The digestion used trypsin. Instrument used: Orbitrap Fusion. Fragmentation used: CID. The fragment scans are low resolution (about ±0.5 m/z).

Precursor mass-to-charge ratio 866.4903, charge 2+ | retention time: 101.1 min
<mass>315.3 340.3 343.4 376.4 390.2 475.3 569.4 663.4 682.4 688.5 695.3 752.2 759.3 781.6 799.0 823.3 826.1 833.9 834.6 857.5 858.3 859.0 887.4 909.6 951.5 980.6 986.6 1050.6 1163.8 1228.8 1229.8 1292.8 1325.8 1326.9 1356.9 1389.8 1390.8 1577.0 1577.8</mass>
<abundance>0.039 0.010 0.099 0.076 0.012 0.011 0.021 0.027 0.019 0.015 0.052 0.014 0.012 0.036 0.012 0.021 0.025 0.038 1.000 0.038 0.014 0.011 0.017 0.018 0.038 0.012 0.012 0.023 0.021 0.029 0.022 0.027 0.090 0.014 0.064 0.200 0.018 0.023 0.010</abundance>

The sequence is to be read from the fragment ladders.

At charge 2+, a precursor m/z of 866.4903 gives a neutral mass of 1730.966 Da.

Starting from water plus a proton (19.018), the y series reads from the C-terminus:
y1 376.4: +357.4 = K(+229.16)
y? 823.3: +446.9 = a stretch that the mass alone does not identify
y? 951.5: +128.2 = Q
y? 1050.6: +99.1 = V
y? 1163.8: +113.2 = L/I
y? 1292.8: +129.0 = E
y? 1389.8: +97.0 = P
Remainder from the last y ion to MH+: 342.2 = L/I with the terminal +229.16

We read the b series from the N-terminus, starting from a proton (1.007):
b1 343.4: +342.4 = L/I with the terminal +229.16
b3 569.4: +226.0 = maybe E + P, or L/I + L/I; order not shown
b5 781.6: +212.2 = maybe D + P, or L/I + V; order not shown
b6 909.6: +128.0 = Q
b7 980.6: +71.0 = A
b? 1356.9: +376.3 = a stretch that the mass alone does not identify
MH+ minus water minus the last b ion: 357.1 = K(+229.16)

These steps get as far as [TMT6plex]-LPELVQA(376.3 Da)K[TMT6plex], leaving the gaps open. Each L may be isoleucine.

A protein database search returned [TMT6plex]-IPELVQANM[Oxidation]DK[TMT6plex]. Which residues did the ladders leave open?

Gap 376.3 -> NM[Oxidation]D (376.105)
Total: 1730.964 Da calculated, 1730.966 Da from the precursor.

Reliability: very strong, 99%
Marked peaks: 315.3: a1 | 343.4: b1 | 376.4: y1 | 569.4: b3 | 695.3: y10^2+ | 781.6: b5 | 823.3: y5 | 857.5: prec-18^2+ | 909.6: b6 | 951.5: y6 | 980.6: b7 | 1050.6: y7 | 1163.8: y8 | 1292.8: y9 | 1356.9: b10 | 1389.8: y10 | 1390.8: y10 M+1